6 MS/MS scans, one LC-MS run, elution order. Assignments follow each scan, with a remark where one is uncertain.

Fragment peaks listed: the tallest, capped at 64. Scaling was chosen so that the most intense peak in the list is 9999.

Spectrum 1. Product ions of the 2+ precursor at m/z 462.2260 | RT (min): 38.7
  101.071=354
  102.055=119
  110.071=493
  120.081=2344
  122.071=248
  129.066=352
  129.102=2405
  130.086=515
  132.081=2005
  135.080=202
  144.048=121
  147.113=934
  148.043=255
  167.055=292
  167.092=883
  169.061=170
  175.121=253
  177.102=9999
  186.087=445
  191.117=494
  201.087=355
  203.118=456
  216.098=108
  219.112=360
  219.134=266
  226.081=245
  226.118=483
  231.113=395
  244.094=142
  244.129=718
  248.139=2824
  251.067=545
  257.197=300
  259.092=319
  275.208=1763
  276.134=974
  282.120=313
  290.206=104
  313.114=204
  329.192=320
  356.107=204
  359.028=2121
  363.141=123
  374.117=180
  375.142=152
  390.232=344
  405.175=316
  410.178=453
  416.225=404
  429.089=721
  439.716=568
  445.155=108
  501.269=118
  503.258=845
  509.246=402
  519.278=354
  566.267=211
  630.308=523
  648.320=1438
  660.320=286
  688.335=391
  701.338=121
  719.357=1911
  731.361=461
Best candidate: [Carbamidomethyl]-FAEEDKK - 85%
Mass error: -2.3 ppm
Fragment assignments: 102.055 imm(E), 120.081 imm(F), 129.102 y1-H2O, 130.086 y1-NH3, 147.113 y1, 177.102 a1, 201.087 internal AE, 244.129 internal DK, 248.139 a2, 257.197 y2-H2O, 259.092 internal EE, 275.208 y2, 276.134 b2, 356.107 internal EED-H2O, 374.117 internal EED, 390.232 y3, 405.175 b3, 445.155 internal AEED, 501.269 y4-H2O, 519.278 y4, 630.308 y5-H2O, 648.320 y5, 719.357 y6

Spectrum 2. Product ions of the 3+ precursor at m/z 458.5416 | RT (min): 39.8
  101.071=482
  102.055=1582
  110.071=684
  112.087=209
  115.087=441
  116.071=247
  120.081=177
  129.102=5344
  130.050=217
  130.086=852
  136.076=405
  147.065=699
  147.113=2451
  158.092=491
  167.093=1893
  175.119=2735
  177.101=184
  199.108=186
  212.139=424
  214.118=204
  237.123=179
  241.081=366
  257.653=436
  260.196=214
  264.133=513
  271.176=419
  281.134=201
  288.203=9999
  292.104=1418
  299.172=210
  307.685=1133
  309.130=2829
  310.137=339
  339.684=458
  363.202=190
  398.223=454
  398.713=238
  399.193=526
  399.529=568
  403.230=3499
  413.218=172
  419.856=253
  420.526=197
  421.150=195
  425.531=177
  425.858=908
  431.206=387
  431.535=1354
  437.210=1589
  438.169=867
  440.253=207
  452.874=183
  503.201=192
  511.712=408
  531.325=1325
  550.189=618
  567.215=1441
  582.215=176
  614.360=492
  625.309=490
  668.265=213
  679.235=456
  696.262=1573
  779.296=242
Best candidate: [Carbamidomethyl]-NHEEEM[Oxidation]KDLR - 65%; NH[Carbamidomethyl]EEEM[Oxidation]KDLR - 10%
Fragment assignments under the best match: 102.055 imm(E), 110.071 imm(H), 112.087 imm(R-NH3), 158.092 y1-NH3, 175.119 y1, 257.653 y4-NH3++, 271.176 y2-NH3, 281.134 a2, 288.203 y2, 292.104 b2-NH3, 307.685 y5-CH4SO++, 309.130 b2, 339.684 y5++, 403.230 y3, 421.150 b3-NH3, 437.210 prec-CH4SO+++, 438.169 b3, 531.325 y4, 550.189 b4-NH3, 567.215 b4, 614.360 y5-CH4SO, 668.265 a5, 679.235 b5-NH3, 696.262 b5, 779.296 b6-CH4SO

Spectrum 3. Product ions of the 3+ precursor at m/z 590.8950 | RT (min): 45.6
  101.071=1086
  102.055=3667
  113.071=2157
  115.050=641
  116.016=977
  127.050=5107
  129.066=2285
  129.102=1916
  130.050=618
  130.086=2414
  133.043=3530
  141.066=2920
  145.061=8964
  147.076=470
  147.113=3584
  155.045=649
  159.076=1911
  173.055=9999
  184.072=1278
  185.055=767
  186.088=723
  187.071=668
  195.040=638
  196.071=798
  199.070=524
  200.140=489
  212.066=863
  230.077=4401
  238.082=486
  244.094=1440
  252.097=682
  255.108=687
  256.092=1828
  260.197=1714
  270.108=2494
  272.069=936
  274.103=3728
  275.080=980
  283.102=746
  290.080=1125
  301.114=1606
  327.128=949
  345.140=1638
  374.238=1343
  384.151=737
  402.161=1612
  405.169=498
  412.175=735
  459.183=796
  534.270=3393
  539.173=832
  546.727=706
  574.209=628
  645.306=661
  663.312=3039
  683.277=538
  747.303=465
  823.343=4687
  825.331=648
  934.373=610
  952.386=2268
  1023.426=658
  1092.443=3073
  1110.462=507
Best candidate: DGGAD[Carbamidomethyl]GMSAEC[Carbamidomethyl]EC[Carbamidomethyl]NIK - 30%; DGGADGM[Carbamidomethyl]SAEC[Carbamidomethyl]EC[Carbamidomethyl]NIK - 20%; [Carbamidomethyl]-DGGADGMSAEC[Carbamidomethyl]EC[Carbamidomethyl]NIK - 5%
Fragment assignments under the best match: 101.071 internal GA-CO, 102.055 imm(E), 115.050 internal GG, 129.066 internal GA, 129.102 y1-H2O, 130.086 y1-NH3, 133.043 imm(C(cam)), 141.066 internal SA-H2O, 145.061 a2, 147.113 y1, 155.045 b2-H2O, 159.076 internal SA, 173.055 b2, 186.088 internal GGA, 212.066 b3-H2O, 230.077 b3, 244.094 internal AD[Carbamidomethyl], 260.197 y2, 272.069 internal EC[Carbamidomethyl]-H2O, 275.080 internal C[Carbamidomethyl]N, 283.102 b4-H2O, 290.080 internal EC[Carbamidomethyl], 301.114 b4, 374.238 y3, 412.175 y6++, 534.270 y4, 546.727 y9-H2O++, 645.306 y5-H2O, 663.312 y5, 823.343 y6, 934.373 y7-H2O, 952.386 y7, 1023.426 y8, 1092.443 y9-H2O, 1110.462 y9

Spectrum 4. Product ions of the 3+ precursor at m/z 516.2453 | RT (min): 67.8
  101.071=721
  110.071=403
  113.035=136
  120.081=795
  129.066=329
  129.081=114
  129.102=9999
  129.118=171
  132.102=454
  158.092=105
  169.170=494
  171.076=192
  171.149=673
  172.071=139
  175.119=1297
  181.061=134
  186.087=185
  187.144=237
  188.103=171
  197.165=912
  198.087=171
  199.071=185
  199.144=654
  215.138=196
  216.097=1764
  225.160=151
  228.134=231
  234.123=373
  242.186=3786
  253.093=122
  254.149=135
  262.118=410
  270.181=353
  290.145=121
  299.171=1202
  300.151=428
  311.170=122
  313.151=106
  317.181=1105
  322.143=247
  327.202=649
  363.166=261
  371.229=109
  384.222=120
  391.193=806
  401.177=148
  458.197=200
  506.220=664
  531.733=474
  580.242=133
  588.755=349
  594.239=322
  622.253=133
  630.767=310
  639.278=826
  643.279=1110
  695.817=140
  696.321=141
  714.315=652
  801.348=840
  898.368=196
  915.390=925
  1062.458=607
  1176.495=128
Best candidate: [Carbamidomethyl]-VITNFNSAHDTDR - 85%
Mass error: -2.0 ppm
Fragment assignments: 110.071 imm(H), 120.081 imm(F), 129.102 a1, 158.092 y1-NH3, 175.119 y1, 187.144 internal IT-CO, 188.103 internal TN-CO, 198.087 internal TN-H2O, 215.138 internal IT, 216.097 internal TN, 234.123 internal NF-CO, 242.186 a2, 253.093 internal HD, 262.118 internal NF, 270.181 b2, 290.145 y2, 322.143 y5++, 363.166 internal TNF, 371.229 b3, 391.193 y3, 401.177 y7++, 458.197 y8++, 506.220 y4, 531.733 y9++, 580.242 y10-NH3++, 588.755 y10++, 630.767 y11-NH3++, 639.278 y11++, 643.279 y5, 695.817 y12++, 696.321 y12++ M+1, 714.315 y6, 801.348 y7, 898.368 y8-NH3, 915.390 y8, 1062.458 y9, 1176.495 y10

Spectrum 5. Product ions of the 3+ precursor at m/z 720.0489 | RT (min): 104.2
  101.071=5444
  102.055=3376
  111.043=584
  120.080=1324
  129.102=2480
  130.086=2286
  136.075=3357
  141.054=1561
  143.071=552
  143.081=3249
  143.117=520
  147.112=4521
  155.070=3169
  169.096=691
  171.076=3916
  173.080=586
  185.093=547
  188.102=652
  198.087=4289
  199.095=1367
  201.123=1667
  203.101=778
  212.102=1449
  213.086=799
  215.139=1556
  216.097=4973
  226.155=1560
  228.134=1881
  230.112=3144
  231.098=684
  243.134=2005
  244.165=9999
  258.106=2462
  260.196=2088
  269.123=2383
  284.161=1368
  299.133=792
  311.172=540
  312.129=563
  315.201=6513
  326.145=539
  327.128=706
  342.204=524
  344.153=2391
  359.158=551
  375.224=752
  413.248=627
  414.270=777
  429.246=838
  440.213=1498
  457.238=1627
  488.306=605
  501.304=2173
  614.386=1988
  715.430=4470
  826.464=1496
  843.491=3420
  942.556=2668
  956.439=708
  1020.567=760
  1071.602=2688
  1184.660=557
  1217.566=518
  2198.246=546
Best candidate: [Carbamidomethyl]-GTAGLSQNSTLEVQTLSVAPK - 70%
Fragment assignments: 101.071 imm(Q), 102.055 imm(E), 129.102 y1-H2O, 130.086 y1-NH3, 147.112 y1, 169.096 internal AP, 188.102 a2, 198.087 b2-H2O, 201.123 internal LS, 212.102 internal QT-H2O, 215.139 internal TL, 216.097 b2, 226.155 y2-H2O, 228.134 internal VQ, 230.112 internal QT, 243.134 internal LE, 244.165 y2, 269.123 b3-H2O, 315.201 y3, 326.145 b4-H2O, 342.204 internal LEV, 344.153 b4, 413.248 y8-H2O++, 414.270 y4, 429.246 a5, 457.238 b5, 501.304 y5, 614.386 y6, 715.430 y7, 826.464 y8-NH3, 843.491 y8, 942.556 y9, 956.439 b10-H2O, 1071.602 y10

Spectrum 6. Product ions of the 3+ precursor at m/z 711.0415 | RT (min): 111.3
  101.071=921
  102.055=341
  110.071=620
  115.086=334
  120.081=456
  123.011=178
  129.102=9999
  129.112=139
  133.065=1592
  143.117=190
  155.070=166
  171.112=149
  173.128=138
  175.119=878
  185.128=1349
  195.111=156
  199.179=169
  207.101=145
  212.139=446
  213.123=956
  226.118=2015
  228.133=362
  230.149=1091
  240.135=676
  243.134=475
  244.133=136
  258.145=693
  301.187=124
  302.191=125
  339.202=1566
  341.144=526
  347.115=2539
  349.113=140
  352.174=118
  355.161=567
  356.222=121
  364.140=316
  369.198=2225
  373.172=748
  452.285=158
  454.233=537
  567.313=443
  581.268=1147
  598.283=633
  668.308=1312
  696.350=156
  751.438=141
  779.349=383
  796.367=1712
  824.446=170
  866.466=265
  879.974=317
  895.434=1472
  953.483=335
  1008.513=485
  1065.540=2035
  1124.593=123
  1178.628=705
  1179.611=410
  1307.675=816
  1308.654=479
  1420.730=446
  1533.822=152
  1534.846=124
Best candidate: [Carbamidomethyl]-VTDPQLLELGLVQSPDGHR - 70%
Fragment assignments: 101.071 imm(Q), 102.055 imm(E), 110.071 imm(H), 129.102 a1, 129.112 imm(R), 143.117 internal LG-CO, 171.112 internal LG, 175.119 y1, 226.118 internal PQ, 228.133 internal VQ, 230.149 a2, 240.135 b2-H2O, 243.134 internal LE, 258.145 b2, 339.202 internal PQL, 341.144 internal DPQ, 352.174 y3-NH3, 355.161 b3-H2O, 369.198 y3, 373.172 b3, 452.285 internal PQLL, 581.268 y5, 598.283 b5, 668.308 y6, 779.349 y7-NH3, 796.367 y7, 824.446 b7, 879.974 y16++, 895.434 y8, 953.483 b8, 1008.513 y9, 1065.540 y10, 1178.628 y11, 1307.675 y12, 1420.730 y13, 1533.822 y14

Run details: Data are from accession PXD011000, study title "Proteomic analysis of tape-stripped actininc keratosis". The biological material was derived from Homo sapiens. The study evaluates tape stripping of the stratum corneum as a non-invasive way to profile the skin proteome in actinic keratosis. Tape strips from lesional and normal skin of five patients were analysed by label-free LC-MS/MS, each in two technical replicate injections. The sample: material: tape-stripped skin stratum corneum; clinical group: actinic keratosis. The digestion used trypsin. Spectra were acquired by HCD fragmentation; the instrument was Q Exactive.